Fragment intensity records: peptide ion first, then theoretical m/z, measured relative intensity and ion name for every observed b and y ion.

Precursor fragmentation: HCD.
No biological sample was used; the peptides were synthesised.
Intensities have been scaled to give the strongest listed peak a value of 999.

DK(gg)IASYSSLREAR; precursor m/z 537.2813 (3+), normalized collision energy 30
-----
626.836 (999) [y11 2+]
570.294 (899) [y10 2+]
534.775 (190) [y9 2+]
358.172 (80) [b2]
246.156 (70) [y2]
471.256 (60) [b3]
491.259 (40) [y8 2+]
175.119 (20) [y1]
409.728 (20) [y7 2+]
618.323 (20) [b10 2+]
366.212 (10) [y6 2+]
-----

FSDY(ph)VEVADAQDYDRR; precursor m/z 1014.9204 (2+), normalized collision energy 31
-----
331.220 (999) [y2]
840.357 (919) [y13 2+]
923.433 (849) [y7]
604.786 (679) [y10 2+]
669.308 (629) [y11 2+]
175.119 (589) [y1]
593.164 (509) [b4]
821.275 (509) [b6]
555.252 (500) [y9 2+]
609.310 (400) [y4]
692.233 (380) [b5]
897.870 (320) [y14 2+]
1109.497 (300) [y9]
718.842 (170) [y12 2+]
724.337 (150) [y5]
920.344 (130) [b7]
941.386 (130) [y15 2+]
1038.460 (130) [y8]
1106.408 (130) [b9]
350.135 (110) [b3]
-----

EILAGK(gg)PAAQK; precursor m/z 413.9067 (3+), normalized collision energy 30
-----
514.298 (999) [y5]
257.653 (220) [y5 2+]
346.208 (150) [y3]
417.246 (140) [y4]
243.134 (100) [b2]
442.751 (80) [y8 2+]
147.113 (70) [y1]
378.722 (70) [y6 2+]
275.171 (60) [y2]
813.458 (60) [y7]
407.233 (50) [y7 2+]
499.293 (40) [y9 2+]
884.495 (40) [y8]
356.218 (20) [b3]
756.436 (20) [y6]
-----